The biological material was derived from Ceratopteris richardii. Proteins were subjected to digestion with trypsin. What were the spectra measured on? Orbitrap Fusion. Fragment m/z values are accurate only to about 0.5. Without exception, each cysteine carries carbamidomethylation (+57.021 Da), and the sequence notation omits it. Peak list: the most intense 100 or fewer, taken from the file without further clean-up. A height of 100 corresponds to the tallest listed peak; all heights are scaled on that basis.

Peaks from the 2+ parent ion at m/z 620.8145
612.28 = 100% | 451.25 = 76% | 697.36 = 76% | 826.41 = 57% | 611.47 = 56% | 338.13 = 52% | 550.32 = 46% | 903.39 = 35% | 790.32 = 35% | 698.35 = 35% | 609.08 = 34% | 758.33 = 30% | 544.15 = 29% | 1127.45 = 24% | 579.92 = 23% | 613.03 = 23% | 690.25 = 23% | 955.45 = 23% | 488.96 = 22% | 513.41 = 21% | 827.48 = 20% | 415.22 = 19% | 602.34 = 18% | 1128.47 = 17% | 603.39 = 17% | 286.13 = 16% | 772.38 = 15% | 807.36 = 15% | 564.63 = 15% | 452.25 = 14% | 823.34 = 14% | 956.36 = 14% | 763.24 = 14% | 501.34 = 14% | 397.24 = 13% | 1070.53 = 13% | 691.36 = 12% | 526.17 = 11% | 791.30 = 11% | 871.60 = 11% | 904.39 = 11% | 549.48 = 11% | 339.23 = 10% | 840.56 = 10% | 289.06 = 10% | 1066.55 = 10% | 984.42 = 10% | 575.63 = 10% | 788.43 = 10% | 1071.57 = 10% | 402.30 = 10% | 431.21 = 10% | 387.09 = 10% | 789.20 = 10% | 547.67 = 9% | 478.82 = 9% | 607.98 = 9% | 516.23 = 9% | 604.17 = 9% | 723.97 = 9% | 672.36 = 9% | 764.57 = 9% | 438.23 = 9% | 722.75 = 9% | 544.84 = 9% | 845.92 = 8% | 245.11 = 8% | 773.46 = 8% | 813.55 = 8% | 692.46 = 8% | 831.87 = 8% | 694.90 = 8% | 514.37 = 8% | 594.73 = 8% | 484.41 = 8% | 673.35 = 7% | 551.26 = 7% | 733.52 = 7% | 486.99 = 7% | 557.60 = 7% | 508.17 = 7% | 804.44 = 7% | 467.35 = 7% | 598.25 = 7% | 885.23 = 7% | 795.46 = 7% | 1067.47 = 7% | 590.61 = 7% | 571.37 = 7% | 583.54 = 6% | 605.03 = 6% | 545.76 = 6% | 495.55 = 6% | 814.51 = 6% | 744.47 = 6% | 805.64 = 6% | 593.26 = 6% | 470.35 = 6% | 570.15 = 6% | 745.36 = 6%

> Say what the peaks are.
286.13 b3, 338.13 y2, 387.09 a4, 415.22 b4, 451.25 y3, 452.25 y3 isotope, 516.23 a5, 526.17 b5-H2O, 544.15 b5, 550.32 y4, 551.26 y4 isotope, 611.47 precursor-H2O++, 697.36 y5, 698.35 y5 isotope, 772.38 b7-H2O, 773.46 b7-H2O isotope, 790.32 b7, 791.30 b7 isotope, 826.41 y6, 827.48 y6 isotope, 903.39 b8, 904.39 b8 isotope, 955.45 y7, 956.36 y7 isotope, 1066.55 b9, 1067.47 b9 isotope, 1070.53 y8, 1071.57 y8 isotope, 1127.45 y9, 1128.47 y9 isotope

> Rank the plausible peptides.
LGDEEFVIYR 99%